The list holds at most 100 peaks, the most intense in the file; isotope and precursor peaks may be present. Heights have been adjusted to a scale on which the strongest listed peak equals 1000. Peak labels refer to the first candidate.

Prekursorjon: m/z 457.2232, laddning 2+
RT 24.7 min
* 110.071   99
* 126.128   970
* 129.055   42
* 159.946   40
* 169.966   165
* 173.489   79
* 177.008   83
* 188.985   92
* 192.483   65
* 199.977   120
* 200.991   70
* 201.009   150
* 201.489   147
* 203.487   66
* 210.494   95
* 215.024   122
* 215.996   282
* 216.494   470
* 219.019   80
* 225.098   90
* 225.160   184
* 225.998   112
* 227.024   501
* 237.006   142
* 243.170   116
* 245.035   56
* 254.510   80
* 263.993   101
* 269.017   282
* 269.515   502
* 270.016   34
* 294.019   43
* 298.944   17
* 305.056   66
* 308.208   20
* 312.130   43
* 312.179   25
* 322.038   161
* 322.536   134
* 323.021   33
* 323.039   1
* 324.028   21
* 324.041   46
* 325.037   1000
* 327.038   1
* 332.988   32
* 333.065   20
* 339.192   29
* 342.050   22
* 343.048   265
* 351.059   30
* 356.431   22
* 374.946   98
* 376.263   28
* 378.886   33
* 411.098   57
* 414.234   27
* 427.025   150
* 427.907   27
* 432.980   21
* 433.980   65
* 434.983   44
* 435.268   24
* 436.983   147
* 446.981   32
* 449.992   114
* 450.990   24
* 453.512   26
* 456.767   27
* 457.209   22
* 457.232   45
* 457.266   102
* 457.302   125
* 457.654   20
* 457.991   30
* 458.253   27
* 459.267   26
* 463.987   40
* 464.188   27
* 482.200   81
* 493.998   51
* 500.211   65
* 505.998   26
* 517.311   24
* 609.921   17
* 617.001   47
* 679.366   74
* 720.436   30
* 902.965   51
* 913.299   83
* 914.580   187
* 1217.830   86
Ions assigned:
y4	414.234
b2 +SH	225.098
b3 +S	312.130
b5 +TS	500.211
b5-H2O	482.200
immonium H	110.071
Top hit: SHSTSPQGL
Est. probability: 85%
Mods: none
Intensity explained: 4%
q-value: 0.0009
Taxon: Homo sapiens
Precursor neutral mass: 912.432 Da

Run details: The sample analysed here came from Homo sapiens. Sample conditions: material: primary breast tumour tissue; clinical group: breast cancer; treatment: none (no chemotherapy before resection); extract: MHC class I-associated peptides. Proteolytic digestion was not part of the sample preparation. Acquisition was done on Orbitrap Fusion.